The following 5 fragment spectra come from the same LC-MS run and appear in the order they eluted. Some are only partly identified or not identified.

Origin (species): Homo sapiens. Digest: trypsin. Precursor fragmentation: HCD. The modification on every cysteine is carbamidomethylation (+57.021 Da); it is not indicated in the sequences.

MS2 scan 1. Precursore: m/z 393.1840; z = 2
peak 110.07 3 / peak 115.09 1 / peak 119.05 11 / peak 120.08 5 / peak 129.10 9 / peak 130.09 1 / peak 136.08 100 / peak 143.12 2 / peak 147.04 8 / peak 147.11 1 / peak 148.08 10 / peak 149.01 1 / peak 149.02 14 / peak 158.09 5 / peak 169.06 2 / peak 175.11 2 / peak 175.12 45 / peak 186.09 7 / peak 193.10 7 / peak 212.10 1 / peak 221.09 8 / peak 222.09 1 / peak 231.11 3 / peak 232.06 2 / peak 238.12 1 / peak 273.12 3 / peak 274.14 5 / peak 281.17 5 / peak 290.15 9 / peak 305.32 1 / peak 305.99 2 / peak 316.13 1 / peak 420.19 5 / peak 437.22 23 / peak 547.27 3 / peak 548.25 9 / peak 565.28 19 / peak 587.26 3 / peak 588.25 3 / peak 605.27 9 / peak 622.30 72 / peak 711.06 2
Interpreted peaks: [(120.08, "imm(F)"), (136.08, "imm(Y)"), (158.09, "y1-NH3"), (175.12, "y1"), (186.09, "int. GQ"), (193.10, "a2"), (221.09, "b2"), (273.12, "y2-NH3"), (274.14, "y4-H2O^2"), (290.15, "y2"), (420.19, "y3-NH3"), (437.22, "y3"), (547.27, "y4-H2O"), (548.25, "y4-NH3"), (565.28, "y4"), (605.27, "y5-NH3"), (622.30, "y5")]
Putative peptide: YGQFDR
Certainty: near certain, 99%
Other contenders: none
Mods: none; Formula: C35H48N10O11; Observed mass: 784.353 Da

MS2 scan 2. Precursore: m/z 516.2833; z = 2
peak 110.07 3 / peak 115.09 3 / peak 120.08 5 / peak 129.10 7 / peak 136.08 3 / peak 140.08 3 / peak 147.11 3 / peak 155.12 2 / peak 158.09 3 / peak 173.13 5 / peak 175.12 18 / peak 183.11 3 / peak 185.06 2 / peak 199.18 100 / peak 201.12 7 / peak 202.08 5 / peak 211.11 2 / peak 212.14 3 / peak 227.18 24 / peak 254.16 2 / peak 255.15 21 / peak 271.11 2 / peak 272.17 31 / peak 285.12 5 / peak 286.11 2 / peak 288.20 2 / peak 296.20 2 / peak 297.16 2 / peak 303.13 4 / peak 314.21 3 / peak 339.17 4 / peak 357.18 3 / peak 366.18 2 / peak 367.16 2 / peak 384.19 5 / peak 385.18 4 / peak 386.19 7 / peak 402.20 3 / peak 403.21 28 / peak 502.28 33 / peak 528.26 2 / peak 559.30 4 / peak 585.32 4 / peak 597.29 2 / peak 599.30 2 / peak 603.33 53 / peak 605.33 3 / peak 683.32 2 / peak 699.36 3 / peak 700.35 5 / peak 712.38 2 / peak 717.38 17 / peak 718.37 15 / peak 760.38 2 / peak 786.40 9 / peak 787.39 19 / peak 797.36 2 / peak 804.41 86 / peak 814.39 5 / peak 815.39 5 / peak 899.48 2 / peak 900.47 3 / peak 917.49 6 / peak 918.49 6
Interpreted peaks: [(158.09, "y1-NH3"), (173.13, "int. LS-CO"), (175.12, "y1"), (183.11, "int. LS-H2O"), (199.18, "a2"), (201.12, "int. LS"), (202.08, "int. SN"), (227.18, "b2"), (254.16, "y2-H2O"), (255.15, "y2-NH3"), (272.17, "y2"), (285.12, "int. SNT-H2O"), (296.20, "b3-H2O"), (303.13, "int. SNT"), (314.21, "b3"), (386.19, "y3-NH3"), (402.20, "int. SNTV"), (403.21, "y3"), (502.28, "y4"), (585.32, "y5-H2O"), (603.33, "y5"), (699.36, "y6-H2O"), (700.35, "y6-NH3"), (717.38, "y6"), (786.40, "y7-H2O"), (787.39, "y7-NH3"), (804.41, "y7"), (899.48, "y8-H2O"), (900.47, "y8-NH3"), (917.49, "y8")]
Putative peptide: LLSNTVMPR as its M+1 isotope
Certainty: very likely, 90%
Other contenders: none
Mods: none; Formula: C44H79N13O13S; Observed mass: 1030.552 Da (M+1 peak)

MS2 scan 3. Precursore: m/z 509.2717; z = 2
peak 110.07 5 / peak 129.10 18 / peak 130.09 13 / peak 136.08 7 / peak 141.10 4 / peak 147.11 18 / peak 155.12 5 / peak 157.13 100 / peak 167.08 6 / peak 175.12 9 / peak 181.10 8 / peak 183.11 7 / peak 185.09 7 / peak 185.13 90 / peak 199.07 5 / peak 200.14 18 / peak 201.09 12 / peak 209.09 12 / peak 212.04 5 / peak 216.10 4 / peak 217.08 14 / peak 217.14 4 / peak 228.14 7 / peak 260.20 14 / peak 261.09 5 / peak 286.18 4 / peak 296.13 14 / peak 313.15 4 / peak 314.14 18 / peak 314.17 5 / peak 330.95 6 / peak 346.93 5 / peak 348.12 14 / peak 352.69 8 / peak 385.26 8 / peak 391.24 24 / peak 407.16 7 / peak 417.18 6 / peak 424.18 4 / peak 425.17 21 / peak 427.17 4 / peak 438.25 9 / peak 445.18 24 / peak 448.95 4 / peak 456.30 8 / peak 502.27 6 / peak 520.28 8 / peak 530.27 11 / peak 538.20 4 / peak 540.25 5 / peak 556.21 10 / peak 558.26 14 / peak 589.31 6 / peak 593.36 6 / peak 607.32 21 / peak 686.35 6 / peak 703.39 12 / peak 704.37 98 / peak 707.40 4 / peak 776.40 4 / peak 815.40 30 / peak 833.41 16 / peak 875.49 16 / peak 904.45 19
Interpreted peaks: [(129.10, "y1-H2O"), (130.09, "y1-NH3"), (147.11, "y1"), (157.13, "a2"), (167.08, "int. PS-H2O"), (185.09, "int. PS"), (185.13, "b2"), (199.07, "int. SQ[Deamidated]-H2O"), (201.09, "int. AE"), (217.08, "int. SQ[Deamidated]"), (260.20, "y2"), (261.09, "int. Q[Deamidated]M"), (286.18, "a3"), (296.13, "int. EPS-H2O"), (314.14, "int. EPS"), (314.17, "b3"), (348.12, "int. SQ[Deamidated]M"), (352.69, "y6^2"), (391.24, "y3"), (445.18, "int. PSQ[Deamidated]M"), (502.27, "y4-H2O"), (520.28, "y4"), (558.26, "int. PSQ[Deamidated]ML"), (589.31, "y5-H2O"), (607.32, "y5"), (686.35, "y6-H2O"), (704.37, "y6"), (815.40, "y7-H2O"), (833.41, "y7"), (904.45, "y8")]
Putative peptide: LAEPSQ[Deamidated]MLK
Certainty: near certain, 99%
Other contenders: none
Mods: deamidation on Q6; Formula: C44H76N10O15S; Observed mass: 1016.529 Da

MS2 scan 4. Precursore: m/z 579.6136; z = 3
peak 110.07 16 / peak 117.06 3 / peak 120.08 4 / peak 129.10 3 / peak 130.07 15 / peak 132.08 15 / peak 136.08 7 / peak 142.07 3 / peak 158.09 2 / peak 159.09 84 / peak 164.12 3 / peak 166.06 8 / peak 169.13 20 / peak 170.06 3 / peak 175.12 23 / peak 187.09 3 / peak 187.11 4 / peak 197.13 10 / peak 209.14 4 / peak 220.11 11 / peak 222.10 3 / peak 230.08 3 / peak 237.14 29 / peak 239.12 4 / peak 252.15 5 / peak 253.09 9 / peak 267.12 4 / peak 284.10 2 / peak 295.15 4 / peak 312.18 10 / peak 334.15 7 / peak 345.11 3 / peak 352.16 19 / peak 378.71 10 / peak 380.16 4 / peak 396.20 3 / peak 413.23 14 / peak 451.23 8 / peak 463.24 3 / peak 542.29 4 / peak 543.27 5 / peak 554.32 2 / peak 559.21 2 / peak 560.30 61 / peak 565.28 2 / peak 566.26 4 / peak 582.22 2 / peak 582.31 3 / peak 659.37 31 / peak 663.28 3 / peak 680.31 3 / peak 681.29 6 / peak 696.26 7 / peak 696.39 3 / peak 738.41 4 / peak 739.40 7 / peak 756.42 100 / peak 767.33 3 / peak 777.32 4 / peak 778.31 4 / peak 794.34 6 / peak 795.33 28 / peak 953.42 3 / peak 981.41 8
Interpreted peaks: [(110.07, "imm(H)"), (120.08, "imm(F)"), (158.09, "y1-NH3"), (159.09, "imm(W)"), (169.13, "int. PV-CO"), (175.12, "y1"), (197.13, "int. PV"), (209.14, "a2"), (230.08, "int. DN"), (237.14, "b2"), (239.12, "int. TH"), (253.09, "int. HD"), (295.15, "y2-NH3"), (312.18, "y2"), (334.15, "b3-H2O"), (345.11, "int. N[Deamidated]DN"), (352.16, "b3"), (378.71, "y6^2"), (396.20, "y3-NH3"), (413.23, "y3"), (451.23, "b4"), (463.24, "y7-NH3^2"), (542.29, "y4-H2O"), (543.27, "y4-NH3"), (560.30, "y4"), (566.26, "b5"), (582.31, "int. PVFTH"), (659.37, "y5"), (663.28, "b6-H2O"), (681.29, "b6"), (738.41, "y6-H2O"), (739.40, "y6-NH3"), (756.42, "y6"), (777.32, "b7-H2O"), (778.31, "b7-NH3"), (795.33, "b7"), (953.42, "a8"), (981.41, "b8")]
Putative peptide: VHDVN[Deamidated]DNWPVFTHR
Certainty: toss-up, 55%
Other contenders: VHDVNDN[Deamidated]WPVFTHR - toss-up, 45%
Localization is not certain.
Observed mass: 1735.819 Da

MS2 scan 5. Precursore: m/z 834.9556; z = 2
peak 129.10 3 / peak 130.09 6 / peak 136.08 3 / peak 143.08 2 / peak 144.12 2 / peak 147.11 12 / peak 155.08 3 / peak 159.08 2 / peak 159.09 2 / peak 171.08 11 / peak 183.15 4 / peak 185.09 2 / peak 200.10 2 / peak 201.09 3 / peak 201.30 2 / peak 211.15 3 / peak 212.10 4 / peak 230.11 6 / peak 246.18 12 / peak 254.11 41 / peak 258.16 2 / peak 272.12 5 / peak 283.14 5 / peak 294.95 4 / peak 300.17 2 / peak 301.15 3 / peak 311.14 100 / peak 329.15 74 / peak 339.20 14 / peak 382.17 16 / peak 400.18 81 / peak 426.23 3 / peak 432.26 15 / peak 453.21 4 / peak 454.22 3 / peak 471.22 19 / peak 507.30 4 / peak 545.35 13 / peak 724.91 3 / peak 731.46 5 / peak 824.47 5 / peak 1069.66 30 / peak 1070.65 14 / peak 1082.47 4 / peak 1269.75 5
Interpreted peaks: [(129.10, "y1-H2O"), (130.09, "y1-NH3"), (143.08, "a2"), (147.11, "y1"), (159.08, "int. TG"), (159.09, "imm(W)"), (171.08, "b2"), (183.15, "int. PL-CO"), (200.10, "int. GAA"), (201.09, "int. AE"), (211.15, "int. PL"), (212.10, "int. ATG-H2O"), (230.11, "int. ATG"), (246.18, "y2"), (254.11, "b3-H2O"), (272.12, "b3"), (300.17, "int. LW"), (301.15, "a4"), (311.14, "b4-H2O"), (329.15, "b4"), (339.20, "int. PLQ"), (382.17, "b5-H2O"), (400.18, "b5"), (432.26, "y3"), (453.21, "b6-H2O"), (471.22, "b6"), (545.35, "y4")]
Putative peptide: [Acetyl]-GATGAAEPLQSVLWVK
Certainty: near certain, 99%
Other contenders: none
Mods: acetylation on the N-terminus; Formula: C76H121N19O23; Observed mass: 1667.897 Da